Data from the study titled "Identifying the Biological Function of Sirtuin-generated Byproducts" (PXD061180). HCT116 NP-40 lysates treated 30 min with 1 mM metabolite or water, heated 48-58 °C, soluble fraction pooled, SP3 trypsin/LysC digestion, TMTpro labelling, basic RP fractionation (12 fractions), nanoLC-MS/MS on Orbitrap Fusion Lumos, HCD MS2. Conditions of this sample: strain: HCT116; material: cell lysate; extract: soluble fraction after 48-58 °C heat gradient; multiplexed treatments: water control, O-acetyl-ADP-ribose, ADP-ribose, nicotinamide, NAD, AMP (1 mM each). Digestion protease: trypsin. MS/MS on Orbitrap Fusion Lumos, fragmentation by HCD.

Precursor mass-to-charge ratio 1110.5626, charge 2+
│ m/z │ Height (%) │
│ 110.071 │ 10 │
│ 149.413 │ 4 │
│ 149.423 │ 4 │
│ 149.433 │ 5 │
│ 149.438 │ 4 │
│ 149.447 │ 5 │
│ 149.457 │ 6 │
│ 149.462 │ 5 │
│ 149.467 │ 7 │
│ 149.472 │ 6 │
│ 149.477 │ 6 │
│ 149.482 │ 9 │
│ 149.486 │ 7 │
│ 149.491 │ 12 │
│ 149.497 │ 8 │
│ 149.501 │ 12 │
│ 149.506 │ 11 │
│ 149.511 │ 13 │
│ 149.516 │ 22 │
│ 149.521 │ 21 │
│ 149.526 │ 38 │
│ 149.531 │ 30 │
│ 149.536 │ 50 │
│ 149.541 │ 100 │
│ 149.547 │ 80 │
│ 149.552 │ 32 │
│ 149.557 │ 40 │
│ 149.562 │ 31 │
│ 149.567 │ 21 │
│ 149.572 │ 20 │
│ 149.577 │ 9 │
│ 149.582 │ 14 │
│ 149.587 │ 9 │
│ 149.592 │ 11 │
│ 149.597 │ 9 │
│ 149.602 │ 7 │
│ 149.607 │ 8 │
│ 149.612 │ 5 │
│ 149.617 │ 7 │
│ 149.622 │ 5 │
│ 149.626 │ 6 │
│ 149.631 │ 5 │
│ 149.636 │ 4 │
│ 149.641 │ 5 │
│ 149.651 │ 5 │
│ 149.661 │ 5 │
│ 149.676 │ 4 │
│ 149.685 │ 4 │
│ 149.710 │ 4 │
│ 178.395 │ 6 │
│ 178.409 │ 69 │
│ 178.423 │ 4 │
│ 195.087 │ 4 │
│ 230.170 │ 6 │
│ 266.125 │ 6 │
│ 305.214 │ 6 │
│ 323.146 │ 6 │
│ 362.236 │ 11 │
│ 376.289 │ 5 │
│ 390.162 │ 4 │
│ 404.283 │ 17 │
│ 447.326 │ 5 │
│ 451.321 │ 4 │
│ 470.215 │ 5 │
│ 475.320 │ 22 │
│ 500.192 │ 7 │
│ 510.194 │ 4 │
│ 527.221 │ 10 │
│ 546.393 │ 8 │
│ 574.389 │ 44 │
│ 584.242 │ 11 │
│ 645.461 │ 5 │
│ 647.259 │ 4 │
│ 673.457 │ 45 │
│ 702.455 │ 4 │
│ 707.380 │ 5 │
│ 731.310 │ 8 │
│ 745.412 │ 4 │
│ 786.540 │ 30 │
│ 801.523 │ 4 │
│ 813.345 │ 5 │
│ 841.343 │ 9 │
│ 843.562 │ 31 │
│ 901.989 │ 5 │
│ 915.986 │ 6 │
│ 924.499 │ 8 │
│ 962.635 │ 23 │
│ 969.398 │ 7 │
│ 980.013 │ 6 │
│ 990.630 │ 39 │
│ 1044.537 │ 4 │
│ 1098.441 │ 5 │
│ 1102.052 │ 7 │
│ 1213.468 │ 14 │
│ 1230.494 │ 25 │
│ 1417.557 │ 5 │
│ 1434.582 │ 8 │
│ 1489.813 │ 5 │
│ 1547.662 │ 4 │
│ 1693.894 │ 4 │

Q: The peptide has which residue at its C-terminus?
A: Asparagine, N.

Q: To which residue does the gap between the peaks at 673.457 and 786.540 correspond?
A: Peak-to-peak difference 113.083; matches leucine or isoleucine (L/I), residue mass 113.084.

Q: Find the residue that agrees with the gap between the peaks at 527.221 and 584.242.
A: For a gap of 57.021, the match is glycine (G), with residue mass 57.021.

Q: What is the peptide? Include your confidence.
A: [TMTpro]-GLVVLGFPC[Carbamidomethyl]NQFGHQEN, 99%

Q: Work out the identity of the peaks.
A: immonium H (110.071), intact tag (305.214), internal GHQ (323.146), b1+ (362.236), y3+ (390.162), a2+ (447.326), internal QFGH (470.215), b2+ (475.320), internal PC[Carbamidomethyl]NQ (500.192), y4-NH3+ (510.194), y4+ (527.221), a3+ (546.393), b3+ (574.389), y5+ (584.242), a4+ (645.461), internal PC[Carbamidomethyl]NQF (647.259), b4+ (673.457), y6+ (731.310), b5+ (786.540), b6+ (843.562), b14++ (915.986), a7+ (962.635), b15++ (980.013), b7+ (990.630), b16++ (1044.537), precursor-NH3++ (1102.052), y10-NH3+ (1213.468), y10+ (1230.494), y12-NH3+ (1417.557), y12+ (1434.582), b11+ (1489.813), y13+ (1547.662), b13+ (1693.894)

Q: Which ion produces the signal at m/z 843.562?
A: That's b6+ at m/z 843.562, in other words the first 6 residues (GLVVLG), charge 1+.

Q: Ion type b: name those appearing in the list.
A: b1, b2, b3, b4, b5, b6, b7, b11, b13, b14, b15 and b16.